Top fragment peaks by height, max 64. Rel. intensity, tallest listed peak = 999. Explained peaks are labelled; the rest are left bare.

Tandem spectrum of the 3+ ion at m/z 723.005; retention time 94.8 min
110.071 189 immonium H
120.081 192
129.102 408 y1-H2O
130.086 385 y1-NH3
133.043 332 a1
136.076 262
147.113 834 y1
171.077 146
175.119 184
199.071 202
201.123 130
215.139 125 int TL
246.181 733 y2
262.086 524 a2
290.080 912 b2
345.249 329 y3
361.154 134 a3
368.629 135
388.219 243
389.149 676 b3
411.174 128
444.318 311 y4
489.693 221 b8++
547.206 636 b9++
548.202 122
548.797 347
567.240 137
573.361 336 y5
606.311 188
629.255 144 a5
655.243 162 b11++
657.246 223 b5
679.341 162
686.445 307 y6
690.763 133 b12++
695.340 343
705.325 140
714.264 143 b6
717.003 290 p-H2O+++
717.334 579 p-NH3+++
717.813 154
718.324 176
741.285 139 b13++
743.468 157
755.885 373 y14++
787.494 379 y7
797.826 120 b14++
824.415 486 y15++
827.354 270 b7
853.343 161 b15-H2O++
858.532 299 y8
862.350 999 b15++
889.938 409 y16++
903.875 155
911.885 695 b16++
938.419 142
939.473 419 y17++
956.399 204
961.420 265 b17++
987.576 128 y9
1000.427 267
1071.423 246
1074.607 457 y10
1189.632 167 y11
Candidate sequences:
1) C[Carbamidomethyl]EVMHGIEDSEATLEVVVK plus a sodium ion in place of a proton (+21.982 Da), site not determined (highly likely)
Protein match: Aggrecan core protein (ACAN, P16112); Location: 133-151; Species: Homo sapiens

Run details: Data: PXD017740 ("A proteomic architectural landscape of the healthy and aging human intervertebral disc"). The sample under study is from Homo sapiens. Sample details: material: intervertebral disc; extract: 4M guanidine hydrochloride extract, tryptic peptides; fraction: high pH reversed-phase fraction 2. Peptides were generated by digestion with trypsin. Peptides were fragmented with HCD and the spectra were recorded on Orbitrap Fusion Lumos.